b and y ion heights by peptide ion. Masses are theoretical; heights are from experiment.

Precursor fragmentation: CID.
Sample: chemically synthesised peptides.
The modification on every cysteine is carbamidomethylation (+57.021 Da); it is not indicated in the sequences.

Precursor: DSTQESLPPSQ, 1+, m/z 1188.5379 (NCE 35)
(428.214 100.0) = y4; (541.298 2.0) = y5;
(628.330 2.0) = y6; (761.331 4.0) = b7;
(858.384 2.0) = b8; (1042.469 7.0) = b10

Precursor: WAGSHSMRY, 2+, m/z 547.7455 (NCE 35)
(182.081 2.0) = y1; (258.124 5.0) = b2;
(315.145 2.0) = b3; (338.182 5.0) = y2;
(347.160 4.0) = y5++; (390.677 2.0) = y6++;
(402.177 1.0) = b4; (419.187 27.0) = y7++;
(454.706 15.0) = y8++; (457.208 15.0) = b8++;
(469.223 4.0) = y3; (539.236 100.0) = b5;
(556.255 11.0) = y4; (626.268 2.0) = b6;
(693.314 11.0) = y5; (780.346 3.0) = y6;
(837.367 23.0) = y7; (908.404 4.0) = y8;
(913.410 1.0) = b8

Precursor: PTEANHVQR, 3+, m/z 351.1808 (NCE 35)
(175.119 4.0) = y1; (199.108 9.0) = b2;
(201.627 2.0) = y3++; (270.156 7.0) = y4++;
(303.178 27.0) = y2; (325.648 20.0) = b6++;
(327.178 4.0) = y5++; (328.150 2.0) = b3;
(362.696 11.0) = y6++; (375.182 7.0) = b7++;
(399.187 1.0) = b4; (402.246 23.0) = y3;
(427.217 29.0) = y7++; (439.212 1.0) = b8++;
(477.741 100.0) = y8++; (513.230 3.0) = b5;
(539.305 3.0) = y4; (650.289 4.0) = b6;
(653.348 2.0) = y5; (724.385 2.0) = y6

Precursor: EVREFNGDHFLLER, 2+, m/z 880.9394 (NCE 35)
(385.219 2.0) = b3; (417.246 2.0) = y3;
(514.262 2.0) = b4; (530.330 3.0) = y4;
(542.744 2.0) = b9++; (616.278 5.0) = b10++;
(661.330 1.0) = b5; (672.820 3.0) = b11++;
(677.398 3.0) = y5; (729.362 3.0) = b12++;
(766.884 2.0) = y12++; (775.373 2.0) = b6;
(793.884 5.0) = b13++; (814.457 100.0) = y6;
(816.418 93.0) = y13++; (832.395 2.0) = b7;
(929.484 13.0) = y7; (947.422 78.0) = b8;
(986.505 4.0) = y8; (1084.481 3.0) = b9;
(1100.548 2.0) = y9; (1231.549 2.0) = b10;
(1247.617 4.0) = y10; (1344.633 2.0) = b11;
(1376.659 4.0) = y11; (1457.717 2.0) = b12;
(1586.760 6.0) = b13

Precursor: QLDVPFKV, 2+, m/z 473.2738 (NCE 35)
(245.655 6.1) = y4++; (246.181 3.0) = y2;
(414.734 6.1) = b7++; (456.245 6.1) = b4;
(490.302 100.0) = y4; (589.371 3.0) = y5;
(704.398 9.1) = y6

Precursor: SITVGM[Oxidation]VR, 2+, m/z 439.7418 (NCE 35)
(175.119 18.6) = y1; (201.123 37.1) = b2;
(274.187 2.9) = y2; (302.171 14.3) = b3;
(339.684 47.1) = y6++; (396.226 2.9) = y7++;
(401.239 12.9) = b4; (421.223 11.4) = y3;
(478.244 42.8) = y4; (577.313 21.4) = y5;
(678.360 100.0) = y6; (704.365 11.4) = b7

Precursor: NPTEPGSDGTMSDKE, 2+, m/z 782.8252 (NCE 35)
(313.151 2.0) = b3; (391.182 2.0) = y3;
(442.193 12.0) = b4; (478.214 4.0) = y4;
(485.195 1.0) = y9++; (539.246 5.0) = b5;
(562.232 21.0) = y11++; (596.267 2.0) = b6;
(609.255 3.0) = y5; (626.754 7.0) = y12++;
(677.277 10.0) = y13++; (683.299 3.0) = b7;
(709.299 18.0) = b14++; (710.303 4.0) = y6;
(725.804 20.0) = y14++; (767.324 8.0) = y7;
(798.326 1.0) = b8; (882.351 2.0) = y8;
(956.396 1.0) = b10; (969.383 2.0) = y9;
(1026.404 3.0) = y10; (1087.436 5.0) = b11;
(1123.457 100.0) = y11; (1252.500 10.0) = y12;
(1289.495 2.0) = b13; (1353.547 2.0) = y13

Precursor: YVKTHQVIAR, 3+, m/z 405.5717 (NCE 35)
(175.119 6.0) = y1; (246.156 7.0) = y2;
(263.139 10.0) = b2; (293.687 4.0) = y5++;
(315.174 3.0) = b5++; (359.240 19.0) = y3;
(362.217 6.0) = y6++; (379.203 11.0) = b6++;
(391.234 11.0) = b3; (412.741 5.0) = y7++;
(428.737 4.0) = b7++; (458.309 22.0) = y4;
(476.788 100.0) = y8++; (485.279 2.0) = b8++;
(492.282 2.0) = b4; (520.798 3.0) = b9++;
(526.322 12.0) = y9++; (586.367 8.0) = y5;
(629.341 9.0) = b5; (723.426 2.0) = y6;
(824.474 3.0) = y7

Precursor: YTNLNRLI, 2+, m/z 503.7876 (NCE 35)
(245.186 11.0) = y2; (265.118 35.0) = b2;
(371.732 6.0) = y6++; (379.161 13.0) = b3;
(381.698 13.0) = b6++; (401.287 12.0) = y3;
(422.256 4.0) = y7++; (438.240 45.0) = b7++;
(492.245 17.0) = b4; (515.330 57.0) = y4;
(606.288 4.0) = b5; (628.414 27.0) = y5;
(742.457 100.0) = y6; (762.389 20.0) = b6;
(843.505 10.0) = y7; (875.473 26.0) = b7

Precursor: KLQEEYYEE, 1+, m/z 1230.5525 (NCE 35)
(370.245 4.0) = b3; (499.287 4.0) = b4;
(628.330 13.0) = b5; (791.393 40.0) = b6;
(861.315 1.0) = y6; (954.457 72.0) = b7;
(989.373 5.0) = y7; (1083.499 100.0) = b8;
(1102.458 5.0) = y8